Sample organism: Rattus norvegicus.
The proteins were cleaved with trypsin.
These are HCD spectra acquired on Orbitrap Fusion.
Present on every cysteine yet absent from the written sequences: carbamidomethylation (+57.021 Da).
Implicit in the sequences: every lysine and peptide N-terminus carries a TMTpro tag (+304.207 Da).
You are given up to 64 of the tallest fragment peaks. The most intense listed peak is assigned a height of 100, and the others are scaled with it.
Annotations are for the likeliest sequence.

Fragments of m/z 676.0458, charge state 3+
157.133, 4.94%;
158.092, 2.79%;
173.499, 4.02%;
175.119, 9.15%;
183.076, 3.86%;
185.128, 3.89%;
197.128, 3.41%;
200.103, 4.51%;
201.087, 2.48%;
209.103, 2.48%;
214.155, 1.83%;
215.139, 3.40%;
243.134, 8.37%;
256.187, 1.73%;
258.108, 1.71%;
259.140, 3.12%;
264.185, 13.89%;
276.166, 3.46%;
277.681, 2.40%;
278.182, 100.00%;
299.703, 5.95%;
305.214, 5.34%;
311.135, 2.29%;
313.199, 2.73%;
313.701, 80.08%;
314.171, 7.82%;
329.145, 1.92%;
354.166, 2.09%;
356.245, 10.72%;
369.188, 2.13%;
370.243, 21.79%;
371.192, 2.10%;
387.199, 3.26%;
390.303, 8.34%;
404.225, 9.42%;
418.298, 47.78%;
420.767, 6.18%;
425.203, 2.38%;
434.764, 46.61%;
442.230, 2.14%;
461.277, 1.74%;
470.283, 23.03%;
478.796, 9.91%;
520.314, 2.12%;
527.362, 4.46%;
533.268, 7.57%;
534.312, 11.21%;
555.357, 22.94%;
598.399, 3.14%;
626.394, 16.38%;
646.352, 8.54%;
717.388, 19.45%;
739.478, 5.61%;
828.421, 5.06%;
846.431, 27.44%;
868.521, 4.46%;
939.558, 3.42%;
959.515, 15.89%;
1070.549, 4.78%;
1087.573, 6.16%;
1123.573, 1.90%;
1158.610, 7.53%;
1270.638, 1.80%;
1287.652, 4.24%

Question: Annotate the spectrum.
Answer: 175.119 is y1 +R, 276.166 is y2 +T, 404.225 is y3 +Q, 533.268 is y4 +E, 646.352 is y5 +L, 717.388 is y6 +A, 846.431 is y7 +E, 959.515 is y8 +I, 1087.573 is y9 +Q, 1158.610 is y10 +A, 1287.652 is y11 +E, 418.298 is b1 +I, 555.357 is b2 +H, 278.182 is b2^2, 626.394 is b3 +A, 313.701 is b3^2, 739.478 is b4 +L, 370.243 is b4^2, 868.521 is b5 +E, 434.764 is b5^2, 939.558 is b6 +A, 470.283 is b6^2, 534.312 is b7^2 +Q, 158.092 is y1-NH3, 259.140 is y2-NH3, 387.199 is y3-NH3, 828.421 is y7-H2O, 1070.549 is y9-NH3, 1270.638 is y11-NH3, 461.277 is b6-H2O^2, 390.303 is a1, 527.362 is a2, 598.399 is a3, 157.133 is AL-CO internal, 183.076 is EA-H2O internal, 185.128 is AL internal, 200.103 is AQ internal, 201.087 is EA internal, 209.103 is HA internal, 215.139 is LE-CO internal, 243.134 is LE internal, 258.108 is EQ internal, 311.135 is EAQ-H2O internal, 314.171 is ALE internal, 329.145 is EAQ internal, 371.192 is QIE internal, 442.230 is LEAQ internal, 305.214 is intact tag

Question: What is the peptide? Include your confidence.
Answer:
#1 IHALEAQIEALEQTR (confidence 0.99)

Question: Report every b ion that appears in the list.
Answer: b1, b2, b3, b4, b5, b6 and b7.